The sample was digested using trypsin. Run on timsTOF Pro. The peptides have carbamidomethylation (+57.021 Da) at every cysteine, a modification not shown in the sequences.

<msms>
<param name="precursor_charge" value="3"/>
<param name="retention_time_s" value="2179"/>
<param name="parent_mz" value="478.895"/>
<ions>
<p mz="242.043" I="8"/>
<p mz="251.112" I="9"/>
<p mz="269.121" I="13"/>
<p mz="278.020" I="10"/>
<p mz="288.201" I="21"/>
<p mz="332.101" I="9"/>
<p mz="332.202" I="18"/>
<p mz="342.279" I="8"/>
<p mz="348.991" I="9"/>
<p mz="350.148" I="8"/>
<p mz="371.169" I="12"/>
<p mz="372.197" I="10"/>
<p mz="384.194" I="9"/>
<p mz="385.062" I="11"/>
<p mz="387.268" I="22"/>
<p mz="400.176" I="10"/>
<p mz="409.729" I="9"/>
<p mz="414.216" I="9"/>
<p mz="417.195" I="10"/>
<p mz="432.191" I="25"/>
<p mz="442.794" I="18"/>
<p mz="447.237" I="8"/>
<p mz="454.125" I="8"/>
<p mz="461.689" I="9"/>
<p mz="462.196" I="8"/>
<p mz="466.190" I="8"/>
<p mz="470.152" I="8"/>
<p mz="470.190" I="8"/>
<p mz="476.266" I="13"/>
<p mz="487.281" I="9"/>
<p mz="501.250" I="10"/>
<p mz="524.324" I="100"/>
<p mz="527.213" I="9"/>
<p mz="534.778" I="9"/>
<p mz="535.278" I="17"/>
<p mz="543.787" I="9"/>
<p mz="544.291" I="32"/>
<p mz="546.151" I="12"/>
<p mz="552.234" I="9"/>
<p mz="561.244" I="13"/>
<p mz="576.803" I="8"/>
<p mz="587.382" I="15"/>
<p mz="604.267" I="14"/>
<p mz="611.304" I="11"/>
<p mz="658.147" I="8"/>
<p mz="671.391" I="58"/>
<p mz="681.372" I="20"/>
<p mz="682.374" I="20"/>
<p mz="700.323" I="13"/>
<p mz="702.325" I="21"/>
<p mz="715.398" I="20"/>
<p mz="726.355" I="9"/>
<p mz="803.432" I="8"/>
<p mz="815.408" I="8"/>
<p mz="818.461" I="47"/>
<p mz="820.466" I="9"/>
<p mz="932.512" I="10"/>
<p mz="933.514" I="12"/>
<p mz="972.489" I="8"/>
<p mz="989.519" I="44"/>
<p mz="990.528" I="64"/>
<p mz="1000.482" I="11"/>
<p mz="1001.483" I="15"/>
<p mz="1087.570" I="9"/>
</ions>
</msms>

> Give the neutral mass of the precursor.
1433.663 Da, which is the difference m/z − 1.00728 multiplied by 3.

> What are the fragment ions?
288.201	y2 +LR
387.268	y3 +V
524.324	y4 +H
671.391	y5 +F
818.461	y6 +F
409.729	y6 2+
932.512	y7 +N
989.519	y8 +G
543.787	y9 2+ +P
972.489	y8-NH3
535.278	y9-NH3 2+
269.121	int PGN

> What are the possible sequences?
CSTPGNFFHVLR
Certainty: almost certain, 99%
Runners-up: n/a

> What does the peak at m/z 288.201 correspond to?
m/z 288.201 is due to y2, that is, the last 2 residues (LR), charge 1+.